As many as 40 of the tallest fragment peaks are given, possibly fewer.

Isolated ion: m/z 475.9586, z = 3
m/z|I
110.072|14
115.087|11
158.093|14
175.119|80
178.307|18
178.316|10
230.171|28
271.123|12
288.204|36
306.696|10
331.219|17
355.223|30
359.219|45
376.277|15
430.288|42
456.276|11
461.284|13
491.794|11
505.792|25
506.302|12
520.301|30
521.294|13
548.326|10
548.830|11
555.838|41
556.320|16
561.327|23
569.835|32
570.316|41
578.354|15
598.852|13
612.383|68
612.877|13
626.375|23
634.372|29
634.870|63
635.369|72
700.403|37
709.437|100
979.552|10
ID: [TMT6plex]-TVMRPPQVLR, probability 99%
Chemical formula: C60[13C]4H113N18[15N]O15S
Mass error: +3.6 ppm
Bonds covered: 9 of 9
Measured neutral mass: 1424.854 Da
Marked peaks:
mz,ion
175.119,y1
288.204,y2
612.383,y5
306.696,y5²⁺
709.437,y6
355.223,y6²⁺
548.326,y9²⁺
331.219,b1
430.288,b2
561.327,b3
359.219,b4²⁺
456.276,b6²⁺
520.301,b7²⁺
569.835,b8²⁺
626.375,b9²⁺
158.093,y1-NH3
979.552,y8-NH3
700.403,b4-NH3
230.171,whole tag
548.830,y9²⁺ 13C

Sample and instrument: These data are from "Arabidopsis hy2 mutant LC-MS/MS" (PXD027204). The analysed material came from Arabidopsis thaliana. Sample conditions: strain: Col-4; material: seedlings; genotype: wild type; medium: half-strength Murashige and Skoog, 1% sucrose, agar; fraction: 5. Enzyme: trypsin. The peptide ions were fragmented by HCD; the mass spectrometer was Orbitrap Fusion Lumos.